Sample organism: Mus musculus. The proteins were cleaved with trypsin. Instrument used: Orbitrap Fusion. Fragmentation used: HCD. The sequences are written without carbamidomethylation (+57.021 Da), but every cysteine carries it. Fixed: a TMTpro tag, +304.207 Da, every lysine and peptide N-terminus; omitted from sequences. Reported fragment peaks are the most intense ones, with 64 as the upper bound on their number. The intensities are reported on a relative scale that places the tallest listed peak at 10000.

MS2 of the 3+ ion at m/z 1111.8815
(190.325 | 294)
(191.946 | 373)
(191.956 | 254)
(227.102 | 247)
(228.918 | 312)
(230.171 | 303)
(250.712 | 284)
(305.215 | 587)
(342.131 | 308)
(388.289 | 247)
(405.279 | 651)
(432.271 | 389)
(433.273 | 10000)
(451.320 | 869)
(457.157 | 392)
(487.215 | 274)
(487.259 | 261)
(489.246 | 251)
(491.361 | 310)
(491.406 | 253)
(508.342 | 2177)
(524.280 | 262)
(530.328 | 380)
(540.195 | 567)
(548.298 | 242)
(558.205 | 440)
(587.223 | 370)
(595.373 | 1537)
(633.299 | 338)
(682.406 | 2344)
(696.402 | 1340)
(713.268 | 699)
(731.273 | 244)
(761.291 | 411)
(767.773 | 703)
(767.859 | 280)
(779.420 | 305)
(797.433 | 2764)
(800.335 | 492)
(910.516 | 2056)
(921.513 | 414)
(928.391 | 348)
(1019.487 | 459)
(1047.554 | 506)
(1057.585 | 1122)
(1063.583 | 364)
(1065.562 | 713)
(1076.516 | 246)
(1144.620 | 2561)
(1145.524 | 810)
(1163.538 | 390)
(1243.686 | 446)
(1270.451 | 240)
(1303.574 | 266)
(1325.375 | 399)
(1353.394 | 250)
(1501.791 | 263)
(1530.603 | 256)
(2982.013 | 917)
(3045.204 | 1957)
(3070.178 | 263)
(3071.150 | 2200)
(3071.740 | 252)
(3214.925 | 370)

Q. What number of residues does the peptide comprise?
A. 25 amino acid residues.

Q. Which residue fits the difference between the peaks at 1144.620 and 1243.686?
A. They sit 99.066 apart, and that matches valine (V) (residue mass 99.068).

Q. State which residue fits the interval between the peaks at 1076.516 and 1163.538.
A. The two peaks differ by 87.022; this matches serine (S), residue mass 87.032.

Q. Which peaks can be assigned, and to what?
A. 451.320 -> y1+; 508.342 -> y2+; 595.373 -> y3+; 682.406 -> y4+; 797.433 -> y5+; 910.516 -> y6+; 1057.585 -> y7+; 1144.620 -> y8+; 1243.686 -> y9+; 433.273 -> b1+; 530.328 -> b2+; 1019.487 -> b6+; 1076.516 -> b7+; 1163.538 -> b8+; 779.420 -> y5-H2O+; 696.402 -> b4-H3PO4+; 921.513 -> b6-H3PO4+; 1065.562 -> b8-H3PO4+; 1145.524 -> b8-H2O+; 405.279 -> a1+; 227.102 -> int(PE); 342.131 -> int(PED); 457.157 -> int(PEDD); 558.205 -> int(PEDDT); 587.223 -> int(PPS(ph)PQ); 305.215 -> whole tag

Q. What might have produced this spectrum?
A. {"QPPS(ph)PQGSPEDDTLEQVSFLDSSGK": "almost certain, 99%"}

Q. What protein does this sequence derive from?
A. 480-kDa ankyrinG (Ank3, W6PPR4), residues 3120 to 3144.

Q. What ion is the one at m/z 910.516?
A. The signal at m/z 910.516 corresponds to y6+, namely the last 6 residues (LDSSGK), charge 1+.

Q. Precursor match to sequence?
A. From the calculated m/z, 1111.8722, an error of +8.4 ppm follows.

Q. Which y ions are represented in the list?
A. y1, y2, y3, y4, y5, y6, y7, y8 and y9.